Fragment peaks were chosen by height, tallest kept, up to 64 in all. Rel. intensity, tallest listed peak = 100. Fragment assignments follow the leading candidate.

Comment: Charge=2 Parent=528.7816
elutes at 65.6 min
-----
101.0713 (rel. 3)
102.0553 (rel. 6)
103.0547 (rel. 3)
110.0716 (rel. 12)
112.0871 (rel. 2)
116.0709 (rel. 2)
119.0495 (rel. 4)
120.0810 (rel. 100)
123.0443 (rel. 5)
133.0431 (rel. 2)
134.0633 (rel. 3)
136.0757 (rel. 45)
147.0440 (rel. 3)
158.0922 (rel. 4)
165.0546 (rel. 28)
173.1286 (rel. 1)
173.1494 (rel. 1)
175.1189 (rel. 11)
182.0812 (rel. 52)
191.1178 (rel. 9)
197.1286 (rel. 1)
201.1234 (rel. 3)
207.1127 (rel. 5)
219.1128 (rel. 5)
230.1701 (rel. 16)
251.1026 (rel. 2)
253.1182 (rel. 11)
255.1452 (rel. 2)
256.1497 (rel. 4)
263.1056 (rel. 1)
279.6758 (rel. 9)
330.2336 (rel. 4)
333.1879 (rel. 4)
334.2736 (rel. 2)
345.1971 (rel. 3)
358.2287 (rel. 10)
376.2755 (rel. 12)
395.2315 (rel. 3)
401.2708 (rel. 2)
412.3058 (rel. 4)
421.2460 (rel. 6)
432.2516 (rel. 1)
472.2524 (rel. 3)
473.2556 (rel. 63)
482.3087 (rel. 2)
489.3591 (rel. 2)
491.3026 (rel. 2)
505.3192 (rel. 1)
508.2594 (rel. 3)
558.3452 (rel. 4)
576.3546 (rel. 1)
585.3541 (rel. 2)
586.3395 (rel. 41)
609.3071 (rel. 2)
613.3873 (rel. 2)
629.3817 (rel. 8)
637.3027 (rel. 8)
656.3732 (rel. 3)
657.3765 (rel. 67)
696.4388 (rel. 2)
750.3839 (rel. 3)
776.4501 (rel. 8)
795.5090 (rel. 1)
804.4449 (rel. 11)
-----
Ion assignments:
m/z 120.08: F immonium
m/z 657.38: b4
m/z 473.26: b2
m/z 182.08: y1
m/z 136.08: Y immonium
m/z 586.34: b3
m/z 230.17: cleaved tag
m/z 253.12: y2
m/z 804.44: b5
m/z 358.23: b1
m/z 191.12: AF-CO internal
m/z 629.38: a4
m/z 776.45: a5
m/z 219.11: AF internal
m/z 558.35: a3
m/z 330.23: a1
m/z 101.07: Q immonium
Leading candidate: [+229.1629]-QDIAFAY, 95%
PTMs: a TMT 6/10/11-plex tag on the N-terminus; Intensity explained: 71%; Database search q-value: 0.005; Cleavage: one end was not made by the enzyme; Order not fixed by the main ion series: none

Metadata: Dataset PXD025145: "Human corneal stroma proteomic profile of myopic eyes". The biological source of the sample is Homo sapiens. Proteins were subjected to digestion with trypsin. Peptides were fragmented with HCD and the spectra were recorded on Q Exactive.